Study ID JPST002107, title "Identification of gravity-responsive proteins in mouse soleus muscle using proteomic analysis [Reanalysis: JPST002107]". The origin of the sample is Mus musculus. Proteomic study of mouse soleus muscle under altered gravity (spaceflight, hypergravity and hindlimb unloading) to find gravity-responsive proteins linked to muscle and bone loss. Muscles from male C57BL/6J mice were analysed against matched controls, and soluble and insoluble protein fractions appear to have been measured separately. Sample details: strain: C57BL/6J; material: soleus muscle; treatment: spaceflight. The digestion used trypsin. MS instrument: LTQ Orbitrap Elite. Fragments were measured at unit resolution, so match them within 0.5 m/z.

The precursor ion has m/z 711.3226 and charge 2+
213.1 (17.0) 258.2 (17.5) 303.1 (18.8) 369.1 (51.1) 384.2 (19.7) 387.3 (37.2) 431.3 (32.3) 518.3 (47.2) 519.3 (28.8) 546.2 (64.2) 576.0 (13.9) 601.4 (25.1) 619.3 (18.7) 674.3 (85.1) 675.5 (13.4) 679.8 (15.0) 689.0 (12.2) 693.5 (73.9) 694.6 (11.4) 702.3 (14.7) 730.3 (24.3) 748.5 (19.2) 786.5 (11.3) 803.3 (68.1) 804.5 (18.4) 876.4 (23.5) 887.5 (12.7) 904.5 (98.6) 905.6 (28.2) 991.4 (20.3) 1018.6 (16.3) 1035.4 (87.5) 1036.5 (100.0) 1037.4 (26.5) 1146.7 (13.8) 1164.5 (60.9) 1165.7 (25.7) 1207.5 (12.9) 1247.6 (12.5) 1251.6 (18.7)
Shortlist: {"(cam)-LSEMTEQDQQR": "strong"}
Mods: carbamidomethylation on the N-terminus
Formula: C55H92N18O24S
Explained intensity: 65%
Bond coverage: 10 of 10
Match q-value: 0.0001
Protein: Creatine kinase S-type, mitochondrial (Ckmt2, Q6P8J7)
Residues whose order the peaks leave open: none
Fragment assignments: 258.2 b2 | 303.1 y2 | 369.1 b3-H2O | 387.3 b3 | 431.3 y3 | 518.3 b4 | 546.2 y4 | 619.3 b5 | 674.3 y5 | 675.5 y5 iso1 | 702.3 precursor-H2O++ | 730.3 b6-H2O | 803.3 y6 | 804.5 y6 iso1 | 876.4 b7 | 904.5 y7 | 905.6 y7 iso1 | 991.4 b8 | 1035.4 y8 | 1164.5 y9 | 1247.6 b10 | 1251.6 y10